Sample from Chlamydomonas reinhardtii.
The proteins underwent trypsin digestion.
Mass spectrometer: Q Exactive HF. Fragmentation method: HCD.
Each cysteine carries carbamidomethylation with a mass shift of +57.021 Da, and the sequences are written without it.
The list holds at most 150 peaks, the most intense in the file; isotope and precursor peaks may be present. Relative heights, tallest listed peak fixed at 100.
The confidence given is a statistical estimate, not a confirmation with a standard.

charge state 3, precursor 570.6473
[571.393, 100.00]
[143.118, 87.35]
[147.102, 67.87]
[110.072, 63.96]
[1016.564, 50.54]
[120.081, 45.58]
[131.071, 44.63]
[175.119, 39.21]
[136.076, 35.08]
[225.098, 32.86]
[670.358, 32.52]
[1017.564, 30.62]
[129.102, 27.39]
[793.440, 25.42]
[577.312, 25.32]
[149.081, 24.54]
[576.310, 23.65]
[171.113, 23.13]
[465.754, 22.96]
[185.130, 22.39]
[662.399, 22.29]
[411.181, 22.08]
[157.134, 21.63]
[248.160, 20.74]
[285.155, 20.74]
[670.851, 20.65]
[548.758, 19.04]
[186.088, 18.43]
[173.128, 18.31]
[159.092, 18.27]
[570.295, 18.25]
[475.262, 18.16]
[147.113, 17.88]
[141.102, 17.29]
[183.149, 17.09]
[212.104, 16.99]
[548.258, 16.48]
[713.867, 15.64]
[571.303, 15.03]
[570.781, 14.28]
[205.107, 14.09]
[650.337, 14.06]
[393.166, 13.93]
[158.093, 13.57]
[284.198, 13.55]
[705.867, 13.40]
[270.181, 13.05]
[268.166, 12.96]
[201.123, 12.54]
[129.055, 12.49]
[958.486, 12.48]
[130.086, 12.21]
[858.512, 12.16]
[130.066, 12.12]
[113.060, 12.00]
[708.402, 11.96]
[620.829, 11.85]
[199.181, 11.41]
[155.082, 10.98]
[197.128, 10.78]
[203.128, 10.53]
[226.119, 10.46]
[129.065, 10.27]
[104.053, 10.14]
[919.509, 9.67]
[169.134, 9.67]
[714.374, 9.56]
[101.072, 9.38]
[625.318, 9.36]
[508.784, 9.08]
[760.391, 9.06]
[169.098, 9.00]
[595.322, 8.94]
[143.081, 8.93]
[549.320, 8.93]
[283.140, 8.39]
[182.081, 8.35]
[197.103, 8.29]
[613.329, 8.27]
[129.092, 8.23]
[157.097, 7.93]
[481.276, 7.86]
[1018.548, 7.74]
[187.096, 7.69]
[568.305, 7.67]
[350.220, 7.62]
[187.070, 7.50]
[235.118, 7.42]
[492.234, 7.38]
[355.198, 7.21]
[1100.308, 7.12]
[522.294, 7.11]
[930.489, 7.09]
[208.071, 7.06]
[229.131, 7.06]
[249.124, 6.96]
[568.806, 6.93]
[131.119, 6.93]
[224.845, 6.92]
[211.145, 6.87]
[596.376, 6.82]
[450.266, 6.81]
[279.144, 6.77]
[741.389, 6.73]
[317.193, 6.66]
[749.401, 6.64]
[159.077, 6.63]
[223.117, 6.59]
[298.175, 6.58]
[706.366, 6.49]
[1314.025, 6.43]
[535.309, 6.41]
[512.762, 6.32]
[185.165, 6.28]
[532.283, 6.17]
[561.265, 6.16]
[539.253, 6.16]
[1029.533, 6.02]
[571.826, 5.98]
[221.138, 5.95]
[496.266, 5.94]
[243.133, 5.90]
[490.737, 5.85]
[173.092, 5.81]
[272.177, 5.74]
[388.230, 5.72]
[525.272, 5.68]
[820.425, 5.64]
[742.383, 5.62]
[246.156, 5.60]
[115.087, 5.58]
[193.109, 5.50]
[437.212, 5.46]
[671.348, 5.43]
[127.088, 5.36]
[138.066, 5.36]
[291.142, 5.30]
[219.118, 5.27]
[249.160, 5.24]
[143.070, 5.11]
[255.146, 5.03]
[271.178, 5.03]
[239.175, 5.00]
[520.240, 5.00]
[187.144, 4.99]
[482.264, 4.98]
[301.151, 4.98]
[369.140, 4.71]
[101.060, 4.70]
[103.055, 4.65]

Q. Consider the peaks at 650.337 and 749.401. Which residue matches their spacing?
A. It works out to 99.064, which fits valine (V) (residue mass 99.068).

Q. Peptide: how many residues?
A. Residues: 16.

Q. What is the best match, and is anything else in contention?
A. GLIWSHPGLVDSTVTK - 99%

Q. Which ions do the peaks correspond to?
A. {"110.072": "imm. H", "129.102": "y1-H2O", "130.086": "y1-NH3", "143.118": "a2", "147.113": "y1", "159.092": "imm. W", "171.113": "b2", "248.160": "y2", "268.166": "PGL internal", "270.181": "GLV internal", "284.198": "b3", "393.166": "WSH-H2O internal", "411.181": "WSH internal", "482.264": "PGLVD internal", "508.784": "y10++", "535.309": "y5", "568.305": "y11-H2O++", "568.806": "y11-H2O++ M+1", "577.312": "y11++", "620.829": "y12++", "650.337": "y6", "713.867": "y13++", "714.374": "y13++ M+1", "749.401": "y7", "919.509": "y9", "1016.564": "y10", "1017.564": "y10 M+1"}

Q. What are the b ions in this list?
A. b2 and b3.

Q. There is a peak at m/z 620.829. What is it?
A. Peak at m/z 620.829, assigned y12++: the last 12 residues (SHPGLVDSTVTK), charge 2+.

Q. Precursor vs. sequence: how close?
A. That is an error of +3.1 ppm, since the calculated m/z is 570.6455.

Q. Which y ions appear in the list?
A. y1, y2, y5, y6, y7, y9, y10, y11, y12 and y13.